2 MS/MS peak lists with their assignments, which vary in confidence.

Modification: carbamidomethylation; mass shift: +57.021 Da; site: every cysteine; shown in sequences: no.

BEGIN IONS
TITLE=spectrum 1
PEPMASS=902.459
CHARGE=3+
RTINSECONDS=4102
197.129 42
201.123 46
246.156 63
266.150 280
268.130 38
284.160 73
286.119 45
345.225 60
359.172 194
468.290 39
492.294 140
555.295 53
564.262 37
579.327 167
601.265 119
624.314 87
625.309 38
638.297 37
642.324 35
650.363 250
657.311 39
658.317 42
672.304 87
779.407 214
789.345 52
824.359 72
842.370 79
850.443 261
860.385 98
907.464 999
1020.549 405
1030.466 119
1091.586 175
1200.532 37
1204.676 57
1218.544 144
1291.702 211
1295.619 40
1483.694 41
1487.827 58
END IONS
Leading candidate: STPMGSLDAPFNPVSLALGAEASFVAR
Match confidence: medium, 70%
Other contenders: STPMGSLDAPFNPVSLAIGAEASFVAR (very low, 25%)
Peak assignments for the first candidate: 197.129 int PV, 201.123 int SL, 246.156 y2, 266.150 int PVS-18, 268.130 b3-18, 284.160 int PVS, 345.225 y3, 359.172 int PFN, 492.294 y4, 555.295 int PFNPV, 579.327 y5, 601.265 int PMGSLD, 642.324 int PFNPVS, 650.363 y6, 779.407 y7, 789.345 b8, 842.370 b9-18, 850.443 y8, 860.385 b9, 907.464 y9, 1020.549 y10, 1091.586 y11, 1200.532 b12-18, 1204.676 y12, 1218.544 b12, 1291.702 y13, 1483.694 b15-18, 1487.827 y15

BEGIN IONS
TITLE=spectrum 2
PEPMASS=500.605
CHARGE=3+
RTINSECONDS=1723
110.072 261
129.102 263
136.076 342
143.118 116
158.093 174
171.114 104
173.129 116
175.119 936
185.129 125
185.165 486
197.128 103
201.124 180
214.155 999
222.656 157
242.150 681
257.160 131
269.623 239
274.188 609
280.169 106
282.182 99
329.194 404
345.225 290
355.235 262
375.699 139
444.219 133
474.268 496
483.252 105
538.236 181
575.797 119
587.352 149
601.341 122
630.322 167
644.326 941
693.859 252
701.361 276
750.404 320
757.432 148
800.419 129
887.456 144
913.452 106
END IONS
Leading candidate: LVHREDYIEAVR
Match confidence: medium, 80%
Other contenders: LVHREDYLEAVR (very low, 15%)
Peak assignments for the first candidate: 110.072 immonium H, 136.076 immonium Y, 143.118 int AV-28, 158.093 y1-17, 171.114 int AV, 175.119 y1, 185.165 a2, 257.160 y2-17, 274.188 y2, 345.225 y3, 375.699 b6^2+, 474.268 y4, 538.236 int HRED, 575.797 y9^2+, 587.352 y5, 644.326 y10^2+, 693.859 y11^2+, 750.404 precursor^2+, 913.452 b7

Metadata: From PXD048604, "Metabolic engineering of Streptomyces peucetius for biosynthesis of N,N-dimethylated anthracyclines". The origin of the sample is Streptomyces peucetius subsp. caesius. Digest: trypsin. Instrument: Q Exactive HF; fragmentation: HCD.